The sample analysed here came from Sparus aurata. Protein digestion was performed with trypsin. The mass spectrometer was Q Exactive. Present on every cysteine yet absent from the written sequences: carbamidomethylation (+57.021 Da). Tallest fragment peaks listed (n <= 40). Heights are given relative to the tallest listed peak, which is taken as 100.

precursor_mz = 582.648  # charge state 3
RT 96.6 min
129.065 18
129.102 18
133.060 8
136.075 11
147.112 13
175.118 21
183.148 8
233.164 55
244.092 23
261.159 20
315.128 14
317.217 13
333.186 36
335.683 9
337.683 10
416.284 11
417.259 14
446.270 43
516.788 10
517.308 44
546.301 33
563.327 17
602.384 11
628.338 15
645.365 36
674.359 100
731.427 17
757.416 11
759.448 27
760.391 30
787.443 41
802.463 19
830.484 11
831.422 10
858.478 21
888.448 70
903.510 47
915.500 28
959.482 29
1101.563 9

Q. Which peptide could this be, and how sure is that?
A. {"RLFEQLAGADQAISAR": "confident, 99%"}

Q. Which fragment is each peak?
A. 175.118: y1, 333.186: y3, 446.270: y4, 517.308: y5, 645.365: y6, 760.391: y7, 831.422: y8, 888.448: y9, 959.482: y10, 417.259: b3, 546.301: b4, 674.359: b5, 337.683: b5++, 787.443: b6, 858.478: b7, 915.500: b8, 1101.563: b10, 628.338: y6-NH3, 759.448: a6, 830.484: a7, 129.065: int(AG), 244.092: int(DQ), 315.128: int(ADQ)
Likely co-fragmented peptide: LFTAESVVGLK [z=2] - 147.112: y1, 261.159: b2, 317.217: y3, 416.284: y4, 602.384: y6, 731.427: y7, 802.463: y8, 903.510: y9